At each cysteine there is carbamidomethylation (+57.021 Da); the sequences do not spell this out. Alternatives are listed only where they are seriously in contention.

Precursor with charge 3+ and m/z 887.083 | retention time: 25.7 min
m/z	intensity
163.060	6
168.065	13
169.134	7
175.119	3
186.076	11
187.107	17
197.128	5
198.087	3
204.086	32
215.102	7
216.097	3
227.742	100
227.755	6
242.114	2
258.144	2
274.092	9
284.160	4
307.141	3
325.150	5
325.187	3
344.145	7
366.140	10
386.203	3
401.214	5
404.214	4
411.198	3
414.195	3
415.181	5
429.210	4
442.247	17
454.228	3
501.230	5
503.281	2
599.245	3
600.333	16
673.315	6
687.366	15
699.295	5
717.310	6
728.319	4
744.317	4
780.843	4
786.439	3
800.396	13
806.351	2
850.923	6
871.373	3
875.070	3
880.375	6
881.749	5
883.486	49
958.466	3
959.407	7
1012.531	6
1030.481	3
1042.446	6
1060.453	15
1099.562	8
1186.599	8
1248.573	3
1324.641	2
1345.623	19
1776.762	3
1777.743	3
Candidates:
  DVEAGGSQSQTPGSTASSEPVSPVQEK, 99%
Chemical formula: C108H175N31O47; Monoisotopic mass: 2658.2257 Da; Intensity explained: 48%; Backbone bonds with an ion: 15 of 26; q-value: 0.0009; Order not fixed by the main ion series: D1-V2, G5-Q8, S9-Q10, P12-A16, Q25-K27
Peak assignments: 169.134: int PV-28 | 187.107: a2 | 197.128: int PV | 198.087: int SQ-18 | 215.102: b2 | 216.097: int SQ | 242.114: int PGS | 258.144: y2-18 | 284.160: int PVS | 325.187: int PVQ | 344.145: b3 | 386.203: y3-18 | 404.214: y3 | 414.195: int SQTP | 415.181: b4 | 442.247: y8^2 | 454.228: int PVQE | 501.230: int PGSTAS | 503.281: y4 | 600.333: y5 | 687.366: y6 | 744.317: b8 | 786.439: y7 | 800.396: y16^2 | 850.923: y17^2 | 883.486: y8 | 958.466: y19^2 | 959.407: b10 | 1012.531: y9 | 1042.446: b11-18 | 1060.453: b11 | 1099.562: y10 | 1186.599: y11 | 1776.762: b19

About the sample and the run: Peptides were produced with trypsin as the protease. MS2 fragmentation method: HCD.